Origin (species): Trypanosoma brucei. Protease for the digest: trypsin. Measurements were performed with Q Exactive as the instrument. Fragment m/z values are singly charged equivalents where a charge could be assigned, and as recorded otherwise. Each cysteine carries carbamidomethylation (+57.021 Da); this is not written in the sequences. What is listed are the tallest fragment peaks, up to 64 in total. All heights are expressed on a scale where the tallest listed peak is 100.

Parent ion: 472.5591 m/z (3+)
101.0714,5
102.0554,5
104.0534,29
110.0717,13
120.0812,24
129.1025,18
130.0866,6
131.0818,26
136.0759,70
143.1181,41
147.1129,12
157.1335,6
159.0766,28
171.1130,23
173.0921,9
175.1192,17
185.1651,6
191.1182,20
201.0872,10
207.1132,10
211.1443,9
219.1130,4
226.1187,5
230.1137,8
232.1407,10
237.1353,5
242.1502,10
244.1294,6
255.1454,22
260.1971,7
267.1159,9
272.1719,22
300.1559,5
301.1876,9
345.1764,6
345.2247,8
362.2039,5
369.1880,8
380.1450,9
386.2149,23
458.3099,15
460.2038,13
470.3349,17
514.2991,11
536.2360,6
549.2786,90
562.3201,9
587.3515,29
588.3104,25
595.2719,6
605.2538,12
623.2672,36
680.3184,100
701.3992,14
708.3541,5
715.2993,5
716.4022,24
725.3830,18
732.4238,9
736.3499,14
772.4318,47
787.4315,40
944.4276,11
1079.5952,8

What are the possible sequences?
#1 DKTDYIMYNPR | 0.99

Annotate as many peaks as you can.
Imm-M 104.0534, Imm-Y 136.0759, b3++ 173.0921, y1 175.1192, b2-H2O 226.1187, b2 244.1294, y2-NH3 255.1454, y2 272.1719, b3 345.1764, y3-NH3 369.1880, int TDY 380.1450, y3 386.2149, b4 460.2038, y4 549.2786, a5 595.2719, b5-H2O 605.2538, b5 623.2672, y5 680.3184, a6 708.3541, b6 736.3499

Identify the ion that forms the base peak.
m/z 680.3184 represents y5, namely the last 5 residues (MYNPR), charge 1+.

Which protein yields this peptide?
ATP-dependent 6-phosphofructokinase (pfk, O15648), residues 54 to 64.

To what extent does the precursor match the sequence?
Theoretical m/z 472.5590; mass error +0.3 ppm.

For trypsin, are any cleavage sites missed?
1 skipped, after K2.